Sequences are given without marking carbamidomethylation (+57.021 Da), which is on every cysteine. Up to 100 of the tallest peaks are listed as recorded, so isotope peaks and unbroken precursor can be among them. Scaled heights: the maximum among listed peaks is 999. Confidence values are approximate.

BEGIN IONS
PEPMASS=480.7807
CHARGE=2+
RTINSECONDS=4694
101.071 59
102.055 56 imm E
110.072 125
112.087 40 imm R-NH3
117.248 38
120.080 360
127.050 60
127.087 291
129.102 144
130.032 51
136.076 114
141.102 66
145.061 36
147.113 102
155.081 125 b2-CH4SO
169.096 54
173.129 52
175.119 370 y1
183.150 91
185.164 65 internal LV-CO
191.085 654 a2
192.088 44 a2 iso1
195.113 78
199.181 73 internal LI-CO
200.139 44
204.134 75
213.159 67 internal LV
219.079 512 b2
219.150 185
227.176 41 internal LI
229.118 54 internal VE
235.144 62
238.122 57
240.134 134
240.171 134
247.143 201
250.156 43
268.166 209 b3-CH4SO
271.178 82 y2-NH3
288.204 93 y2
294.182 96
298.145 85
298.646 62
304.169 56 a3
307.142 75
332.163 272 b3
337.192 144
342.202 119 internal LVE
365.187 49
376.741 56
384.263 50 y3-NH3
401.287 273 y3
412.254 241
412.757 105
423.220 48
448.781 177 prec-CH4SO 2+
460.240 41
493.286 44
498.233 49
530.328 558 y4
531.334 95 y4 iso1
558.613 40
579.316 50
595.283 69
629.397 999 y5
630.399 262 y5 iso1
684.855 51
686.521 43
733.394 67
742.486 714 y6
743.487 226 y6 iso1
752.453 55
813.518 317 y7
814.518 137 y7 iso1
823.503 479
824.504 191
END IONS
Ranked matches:
1) M(ox)ALVELIR (prob. 99%)
Modifications: oxidation on M1
Molecular formula: C42H77N11O12S
Calculated mass: 959.5474 Da
Precursor mass error: -0.6 ppm
Stretches of unproven order: none

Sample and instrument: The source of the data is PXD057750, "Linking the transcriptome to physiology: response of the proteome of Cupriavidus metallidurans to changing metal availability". organism=Cupriavidus metallidurans CH34. Proteins were digested with trypsin. Which instrument and fragmentation? Orbitrap Exploris 480 and HCD.